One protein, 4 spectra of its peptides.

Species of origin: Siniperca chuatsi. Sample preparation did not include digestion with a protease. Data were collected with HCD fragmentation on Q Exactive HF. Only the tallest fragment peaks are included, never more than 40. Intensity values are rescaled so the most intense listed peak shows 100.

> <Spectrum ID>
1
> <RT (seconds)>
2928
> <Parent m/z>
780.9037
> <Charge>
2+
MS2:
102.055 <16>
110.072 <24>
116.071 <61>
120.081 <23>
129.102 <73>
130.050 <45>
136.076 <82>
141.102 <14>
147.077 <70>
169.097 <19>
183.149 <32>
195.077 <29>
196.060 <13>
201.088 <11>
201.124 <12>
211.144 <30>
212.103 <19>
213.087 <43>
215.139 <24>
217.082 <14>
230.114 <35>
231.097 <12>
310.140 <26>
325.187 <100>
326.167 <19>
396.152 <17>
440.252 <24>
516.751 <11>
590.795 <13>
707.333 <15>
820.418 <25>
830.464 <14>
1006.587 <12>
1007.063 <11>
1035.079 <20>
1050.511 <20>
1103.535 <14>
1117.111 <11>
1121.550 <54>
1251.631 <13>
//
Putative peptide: EEHPTLLTEAPLNP, probability 99%
Annotated peaks: 102.055 a1, 110.072 imm(H), 116.071 y1, 212.103 y2-H2O, 213.087 y2-NH3, 230.114 y2, 231.097 a2, 325.187 y3-H2O, 396.152 b3, 440.252 y4, 516.751 b9-H2O++, 707.333 b6, 820.418 b7, 1050.511 b9, 1103.535 b10-H2O, 1121.550 b10

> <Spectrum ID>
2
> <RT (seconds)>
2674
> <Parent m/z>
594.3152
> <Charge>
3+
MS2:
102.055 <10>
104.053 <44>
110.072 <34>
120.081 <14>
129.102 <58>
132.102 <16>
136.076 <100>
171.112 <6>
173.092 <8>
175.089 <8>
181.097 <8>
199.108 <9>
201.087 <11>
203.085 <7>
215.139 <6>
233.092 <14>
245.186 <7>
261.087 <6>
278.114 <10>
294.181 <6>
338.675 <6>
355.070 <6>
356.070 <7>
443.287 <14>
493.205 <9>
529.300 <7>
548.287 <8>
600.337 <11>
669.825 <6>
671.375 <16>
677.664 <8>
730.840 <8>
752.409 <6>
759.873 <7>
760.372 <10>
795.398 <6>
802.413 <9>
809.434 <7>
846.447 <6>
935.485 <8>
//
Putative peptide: YNELRVAPEEHPTLL, probability 99%
Annotated peaks: 102.055 imm(E), 110.072 imm(H), 132.102 y1, 136.076 imm(Y), 171.112 internal-VA, 181.097 internal-PT-H2O, 199.108 internal-PT, 215.139 internal-TL, 245.186 y2, 261.087 b2-NH3, 278.114 b2, 338.675 b5++, 443.287 y4, 493.205 internal-PEEH, 669.825 b11++, 752.409 y13++, 759.873 b13-H2O++, 760.372 b13-H2O++ isotope, 809.434 y14++, 846.447 b7, 935.485 y8

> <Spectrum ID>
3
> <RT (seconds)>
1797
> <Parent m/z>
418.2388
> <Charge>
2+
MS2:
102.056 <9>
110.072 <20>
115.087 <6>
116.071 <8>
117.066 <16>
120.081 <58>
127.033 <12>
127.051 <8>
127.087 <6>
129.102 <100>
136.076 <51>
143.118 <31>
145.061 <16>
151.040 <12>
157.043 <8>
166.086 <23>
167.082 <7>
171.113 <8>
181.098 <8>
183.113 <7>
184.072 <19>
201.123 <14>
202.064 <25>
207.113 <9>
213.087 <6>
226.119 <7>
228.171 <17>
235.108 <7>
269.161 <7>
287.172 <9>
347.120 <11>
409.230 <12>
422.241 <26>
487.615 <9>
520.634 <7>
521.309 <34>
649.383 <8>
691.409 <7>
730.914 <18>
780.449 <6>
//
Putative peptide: GSGLVKAGF, probability 99%
Annotated peaks: 117.066 a2, 120.081 imm(F), 127.051 b2-H2O, 145.061 b2, 166.086 y1, 184.072 b3-H2O, 409.230 parent-H2O++, 422.241 y4, 521.309 y5, 691.409 y7

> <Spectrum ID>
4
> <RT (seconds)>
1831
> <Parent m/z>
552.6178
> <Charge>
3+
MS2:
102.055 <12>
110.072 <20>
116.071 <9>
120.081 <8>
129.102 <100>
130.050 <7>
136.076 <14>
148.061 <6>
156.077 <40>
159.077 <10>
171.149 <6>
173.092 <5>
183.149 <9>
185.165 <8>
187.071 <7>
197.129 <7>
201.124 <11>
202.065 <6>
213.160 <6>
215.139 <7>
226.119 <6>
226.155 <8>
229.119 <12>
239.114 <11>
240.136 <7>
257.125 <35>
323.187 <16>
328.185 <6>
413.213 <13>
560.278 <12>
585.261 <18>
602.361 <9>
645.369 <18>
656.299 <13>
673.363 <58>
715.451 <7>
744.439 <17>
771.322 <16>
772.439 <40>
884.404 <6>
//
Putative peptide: SGRTTGIVLDAGDGVTH, probability 99%
Annotated peaks: 110.072 imm(H), 156.077 y1, 159.077 internal-TG, 185.165 internal-IV-CO, 187.071 internal-DA, 201.124 internal-VT, 213.160 internal-IV, 229.119 internal-LD, 239.114 y2-H2O, 257.125 y2, 328.185 b7-H2O++, 413.213 y4, 560.278 b6, 585.261 y6, 645.369 a7, 656.299 y7, 673.363 b7, 744.439 a8, 771.322 y8, 772.439 b8, 884.404 y9

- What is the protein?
  Skeletal muscle alpha-actin (Q6TKP3).

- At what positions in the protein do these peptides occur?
  GSGLVKAGF (15-23), YNELRVAPEEHPTLL (93-107), EEHPTLLTEAPLNP (101-114), SGRTTGIVLDAGDGVTH (147-163).

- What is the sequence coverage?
  48 of 377 residues (13%).